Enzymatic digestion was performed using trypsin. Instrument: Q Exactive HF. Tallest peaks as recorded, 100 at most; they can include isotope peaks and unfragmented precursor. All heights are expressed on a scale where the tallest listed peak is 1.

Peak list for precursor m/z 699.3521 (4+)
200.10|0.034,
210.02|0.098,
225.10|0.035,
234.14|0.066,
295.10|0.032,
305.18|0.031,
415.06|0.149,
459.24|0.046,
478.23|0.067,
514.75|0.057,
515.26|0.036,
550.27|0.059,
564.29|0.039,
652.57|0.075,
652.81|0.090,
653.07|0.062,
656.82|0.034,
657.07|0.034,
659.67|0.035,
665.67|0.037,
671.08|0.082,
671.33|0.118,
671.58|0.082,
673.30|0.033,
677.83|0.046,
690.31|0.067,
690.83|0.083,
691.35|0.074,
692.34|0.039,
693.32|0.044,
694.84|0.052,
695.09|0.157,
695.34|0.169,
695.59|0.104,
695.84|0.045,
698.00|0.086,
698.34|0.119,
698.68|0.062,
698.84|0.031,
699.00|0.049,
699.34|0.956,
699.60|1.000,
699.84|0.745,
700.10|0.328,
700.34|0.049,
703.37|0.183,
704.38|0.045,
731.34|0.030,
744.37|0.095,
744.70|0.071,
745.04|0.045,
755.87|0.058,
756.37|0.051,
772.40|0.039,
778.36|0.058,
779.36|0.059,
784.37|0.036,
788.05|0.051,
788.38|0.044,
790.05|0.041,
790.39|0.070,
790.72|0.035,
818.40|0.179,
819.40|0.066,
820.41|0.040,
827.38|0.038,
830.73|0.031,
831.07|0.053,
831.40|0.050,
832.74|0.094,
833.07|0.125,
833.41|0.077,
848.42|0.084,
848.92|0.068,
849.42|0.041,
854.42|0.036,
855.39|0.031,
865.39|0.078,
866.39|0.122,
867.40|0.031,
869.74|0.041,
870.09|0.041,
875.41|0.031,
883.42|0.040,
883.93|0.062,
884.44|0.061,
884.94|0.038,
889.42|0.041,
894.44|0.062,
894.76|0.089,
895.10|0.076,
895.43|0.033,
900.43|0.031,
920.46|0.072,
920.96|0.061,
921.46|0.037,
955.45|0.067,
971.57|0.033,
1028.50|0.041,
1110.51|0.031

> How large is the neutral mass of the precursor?
2793.379 Da, obtained as 4 × (m/z − 1.00728).

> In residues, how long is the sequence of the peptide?
Residues: 28.

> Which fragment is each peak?
234.14: y2; 305.18: y3; 703.37: y7; 818.40: y8; 955.45: y9; 478.23: y9²⁺; 691.35: y13²⁺; 755.87: y14²⁺; 848.42: y16²⁺; 883.93: y17²⁺; 744.37: y22³⁺; 790.05: y23³⁺; 832.74: y25³⁺; 875.41: y26³⁺; 656.82: y26⁴⁺; 894.44: y27³⁺; 671.08: y27⁴⁺; 564.29: b6; 772.40: b8; 900.43: b10; 1028.50: b11; 514.75: b11²⁺; 550.27: b12²⁺; 920.46: b19²⁺; 659.67: b20³⁺; 788.05: b24³⁺; 830.73: b25³⁺; 854.42: b26³⁺; 883.42: b27³⁺; 694.84: precursor-H2O⁴⁺; 695.09: precursor-NH3⁴⁺; 699.34: precursor⁴⁺; 200.10: int QA; 515.26: b11²⁺ 13C; 657.07: y26⁴⁺ 13C; 671.33: y27⁴⁺ 13C; 671.58: y27⁴⁺ 13C2; 695.34: precursor-NH3⁴⁺ 13C; 695.59: precursor-NH3⁴⁺ 13C2; 695.84: precursor-NH3⁴⁺ 13C3; 699.60: precursor⁴⁺ 13C; 699.84: precursor⁴⁺ 13C2; 700.10: precursor⁴⁺ 13C3; 704.38: y7 13C; 744.70: y22³⁺ 13C; 745.04: y22³⁺ 13C2; 756.37: y14²⁺ 13C; 788.38: b24³⁺ 13C; 790.39: y23³⁺ 13C; 790.72: y23³⁺ 13C2; 819.40: y8 13C; 831.07: b25³⁺ 13C; 831.40: b25³⁺ 13C2; 833.07: y25³⁺ 13C; 833.41: y25³⁺ 13C2; 848.92: y16²⁺ 13C; 849.42: y16²⁺ 13C2; 884.44: y17²⁺ 13C; 884.94: y17²⁺ 13C2; 894.76: y27³⁺ 13C; 895.10: y27³⁺ 13C2; 895.43: y27³⁺ 13C3; 920.96: b19²⁺ 13C; 921.46: b19²⁺ 13C2

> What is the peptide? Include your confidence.
LGQGAHHAAGQAGKELQNAHN(+0.98)GVNQASK (98%)